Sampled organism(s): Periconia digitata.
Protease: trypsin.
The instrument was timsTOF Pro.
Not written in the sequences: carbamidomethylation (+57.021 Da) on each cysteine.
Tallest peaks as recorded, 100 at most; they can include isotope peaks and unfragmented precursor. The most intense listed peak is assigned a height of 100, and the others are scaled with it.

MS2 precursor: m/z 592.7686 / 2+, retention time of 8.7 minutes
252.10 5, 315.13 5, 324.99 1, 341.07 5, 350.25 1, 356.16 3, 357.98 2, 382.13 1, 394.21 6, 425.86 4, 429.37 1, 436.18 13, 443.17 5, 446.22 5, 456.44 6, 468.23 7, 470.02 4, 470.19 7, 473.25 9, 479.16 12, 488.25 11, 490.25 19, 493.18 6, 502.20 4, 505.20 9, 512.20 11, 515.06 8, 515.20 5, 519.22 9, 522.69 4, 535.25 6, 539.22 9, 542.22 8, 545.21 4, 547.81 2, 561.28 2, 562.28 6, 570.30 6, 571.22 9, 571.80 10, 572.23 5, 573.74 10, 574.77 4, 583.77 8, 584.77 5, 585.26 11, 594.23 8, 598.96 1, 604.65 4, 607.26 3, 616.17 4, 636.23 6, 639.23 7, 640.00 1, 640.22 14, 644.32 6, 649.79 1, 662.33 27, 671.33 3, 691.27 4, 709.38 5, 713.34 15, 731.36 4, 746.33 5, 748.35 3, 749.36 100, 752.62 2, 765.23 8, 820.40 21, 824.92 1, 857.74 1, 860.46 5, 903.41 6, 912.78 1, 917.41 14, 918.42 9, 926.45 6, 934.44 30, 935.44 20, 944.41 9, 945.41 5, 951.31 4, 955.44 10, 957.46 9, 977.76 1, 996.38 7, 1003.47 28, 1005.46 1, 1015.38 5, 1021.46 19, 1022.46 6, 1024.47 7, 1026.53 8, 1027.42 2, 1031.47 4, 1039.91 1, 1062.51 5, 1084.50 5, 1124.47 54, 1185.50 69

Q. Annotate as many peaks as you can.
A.
490.25,y(4)
561.28,y(5) +A
662.33,y(6) +T
749.36,y(7) +S
820.40,y(8) +A
934.44,y(9) +N
1021.46,y(10) +S
436.18,b(4)
644.32,y(6)-18
731.36,y(7)-18
917.41,y(9)-17
1003.47,y(10)-18
505.20,b(5)-18
583.77,precursor-18^2
918.42,y(9)-17 M+1
935.44,y(9) M+1
1022.46,y(10) M+1

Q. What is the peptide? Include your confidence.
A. YSNASTADVEK
Est. probability: 99%